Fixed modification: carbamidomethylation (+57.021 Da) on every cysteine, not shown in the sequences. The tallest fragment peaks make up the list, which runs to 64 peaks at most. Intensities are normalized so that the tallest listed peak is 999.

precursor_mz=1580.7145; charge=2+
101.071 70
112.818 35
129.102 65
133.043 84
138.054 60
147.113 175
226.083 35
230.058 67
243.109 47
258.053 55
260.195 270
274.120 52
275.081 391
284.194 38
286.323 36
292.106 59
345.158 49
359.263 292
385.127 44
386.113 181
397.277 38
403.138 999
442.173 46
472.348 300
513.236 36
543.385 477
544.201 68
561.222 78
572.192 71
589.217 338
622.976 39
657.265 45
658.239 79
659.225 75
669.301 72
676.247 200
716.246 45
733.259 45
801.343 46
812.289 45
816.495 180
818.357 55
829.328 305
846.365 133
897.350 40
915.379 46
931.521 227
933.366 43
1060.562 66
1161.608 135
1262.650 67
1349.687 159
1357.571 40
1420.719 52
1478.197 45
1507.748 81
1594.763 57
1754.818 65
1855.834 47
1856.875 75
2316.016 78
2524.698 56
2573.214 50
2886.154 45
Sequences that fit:
1. CNQWSGLSEGSVTCSSASTTEDCIALVLK, near certain
Molecular formula: C129H210N36O50S3
Calculated monoisotopic mass: 3159.4159 Da
Precursor error: -0.4 ppm
Cleavages seen: 23 of 28
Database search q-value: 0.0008
Source protein: Lactotransferrin (LTF, P02788)
Location: 377-405
Protein's organism: Homo sapiens
What each peak is: 147.113 = y1, 260.195 = y2, 359.263 = y3, 472.348 = y4, 543.385 = y5, 816.495 = y7, 931.521 = y8, 1060.562 = y9, 1161.608 = y10, 1262.650 = y11, 1349.687 = y12, 1420.719 = y13, 1507.748 = y14, 1594.763 = y15, 1754.818 = y16, 1855.834 = y17, 275.081 = b2, 403.138 = b3, 589.217 = b4, 676.247 = b5, 733.259 = b6, 846.365 = b7, 933.366 = b8, 129.102 = y1-H2O, 258.053 = b2-NH3, 385.127 = b3-H2O, 386.113 = b3-NH3, 572.192 = b4-NH3, 658.239 = b5-H2O, 659.225 = b5-NH3, 716.246 = b6-NH3, 829.328 = b7-NH3, 915.379 = b8-H2O, 133.043 = a1, 561.222 = a4, 818.357 = a7, 243.109 = internal NQ, 274.120 = internal CI, 284.194 = internal ALV, 345.158 = internal CIA, 397.277 = internal IALV, 101.071 = imm. Q

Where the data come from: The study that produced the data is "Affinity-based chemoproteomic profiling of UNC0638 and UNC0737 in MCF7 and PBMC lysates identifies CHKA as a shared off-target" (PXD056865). The material is from Homo sapiens. Protease for the digest: trypsin. Instrument: Q Exactive. Charge deconvolution was applied to those fragments whose charge was readable.